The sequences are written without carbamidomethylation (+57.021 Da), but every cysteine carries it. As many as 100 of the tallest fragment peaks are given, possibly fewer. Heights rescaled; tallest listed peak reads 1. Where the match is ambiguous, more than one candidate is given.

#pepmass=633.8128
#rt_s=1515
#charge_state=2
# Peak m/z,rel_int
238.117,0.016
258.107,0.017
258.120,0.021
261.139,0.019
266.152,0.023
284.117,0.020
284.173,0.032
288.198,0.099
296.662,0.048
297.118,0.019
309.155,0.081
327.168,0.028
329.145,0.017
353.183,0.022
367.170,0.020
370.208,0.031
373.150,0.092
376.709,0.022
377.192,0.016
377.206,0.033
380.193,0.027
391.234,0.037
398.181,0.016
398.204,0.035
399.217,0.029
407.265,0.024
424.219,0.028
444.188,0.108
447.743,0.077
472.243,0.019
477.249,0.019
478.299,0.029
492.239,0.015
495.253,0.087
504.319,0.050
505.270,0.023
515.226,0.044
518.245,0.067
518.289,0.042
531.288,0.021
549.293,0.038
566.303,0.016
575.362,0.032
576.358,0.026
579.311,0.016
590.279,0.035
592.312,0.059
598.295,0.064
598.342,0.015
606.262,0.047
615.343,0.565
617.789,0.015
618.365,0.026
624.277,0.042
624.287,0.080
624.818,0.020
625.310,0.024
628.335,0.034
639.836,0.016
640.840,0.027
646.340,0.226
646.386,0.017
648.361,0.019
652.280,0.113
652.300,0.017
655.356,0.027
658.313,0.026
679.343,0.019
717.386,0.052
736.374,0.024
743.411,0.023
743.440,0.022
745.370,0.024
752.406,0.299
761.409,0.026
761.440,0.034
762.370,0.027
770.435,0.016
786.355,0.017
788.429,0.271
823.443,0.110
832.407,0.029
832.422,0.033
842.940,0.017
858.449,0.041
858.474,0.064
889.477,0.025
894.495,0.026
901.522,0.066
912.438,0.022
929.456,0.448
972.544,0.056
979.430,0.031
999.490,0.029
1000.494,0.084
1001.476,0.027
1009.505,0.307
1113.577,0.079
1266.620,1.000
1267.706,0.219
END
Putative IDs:
  AWDAAHPTEIR: confident
Modified residues: none | Molecular formula: C56H83N17O17 | Calculated mass: 1265.6153 Da | Cleavages seen: 8 of 10 | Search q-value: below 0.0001 | Taxon: Caulobacter vibrioides | Neutral mass: 1265.611 Da | Residues the ladder does not order: T8-E9, I10-R11
Explained peaks: y2 +IR 288.198 | y4 +TE 518.289 | y5 +P 615.343 | y6 +H 752.406 | y6(2+) 376.709 | y7 +A 823.443 | y8 +A 894.495 | y8(2+) 447.743 | y9 +D 1009.505 | y10(2+) +W 598.295 | b2 +AW 258.120 | b3 +D 373.150 | b4 +A 444.188 | b5 +A 515.226 | b6 +H 652.280 | b9 +PTE 979.430 | a6 624.287 | p-H2O(2+) 624.818 | p-NH3(2+) 625.310 | p 1266.620 | internal-DAA 258.107 | internal-AAHP 377.192
Probable second peptide in the scan: APASAPPPVLAPADPHAGHK, 3+, precursor 634.34. Ions: y2 284.173 | b4 327.168 | b5 398.204 | b6 495.253 | b7 592.312 | y6 646.340 | b9 788.429 | y8 832.407 | y9 929.456 | b11 972.544 | y10 1000.494 | y11 1113.577

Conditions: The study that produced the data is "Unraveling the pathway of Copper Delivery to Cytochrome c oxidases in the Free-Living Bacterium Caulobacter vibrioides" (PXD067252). Source organism: Caulobacter vibrioides NA1000. Sample conditions: strain: NA1000; material: whole cells. The proteins were cleaved with trypsin. Spectra were acquired on timsTOF Pro.